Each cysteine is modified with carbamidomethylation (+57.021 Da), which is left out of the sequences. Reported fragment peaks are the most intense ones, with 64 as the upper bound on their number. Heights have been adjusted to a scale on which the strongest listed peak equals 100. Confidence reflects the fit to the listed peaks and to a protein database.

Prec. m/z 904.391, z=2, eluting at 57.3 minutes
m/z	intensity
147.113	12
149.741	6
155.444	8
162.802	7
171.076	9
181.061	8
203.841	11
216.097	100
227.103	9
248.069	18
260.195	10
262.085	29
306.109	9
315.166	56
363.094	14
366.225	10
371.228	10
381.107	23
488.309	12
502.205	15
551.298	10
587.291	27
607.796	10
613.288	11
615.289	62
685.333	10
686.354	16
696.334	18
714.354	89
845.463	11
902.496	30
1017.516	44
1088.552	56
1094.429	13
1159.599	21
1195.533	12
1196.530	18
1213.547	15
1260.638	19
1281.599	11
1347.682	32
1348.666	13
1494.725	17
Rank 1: YNSHLVPEDGTLTCSD
ID confidence: fairly high
Elemental formula: C75H114N20O30S
Intensity explained: 31%
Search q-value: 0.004
Source protein: SEC14-like protein 2 (SEC14L2, O76054)
Organism: Homo sapiens
Peak assignments:
381.11  y3
1094.43  y10
502.21  b4
615.29  b5
714.35  b6
1213.55  b11
363.09  y3-H2O
1195.53  b11-H2O
1196.53  b11-NH3
587.29  a5

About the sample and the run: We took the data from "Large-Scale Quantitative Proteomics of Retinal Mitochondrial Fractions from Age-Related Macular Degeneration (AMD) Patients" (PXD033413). Sample species: Homo sapiens. The sample: material: retinal pigment epithelium, organelle-enriched fraction; clinical group: no AMD (Minnesota Grading System stage 1). Protease: trypsin. Tandem mass spectra were obtained on Orbitrap Fusion Lumos.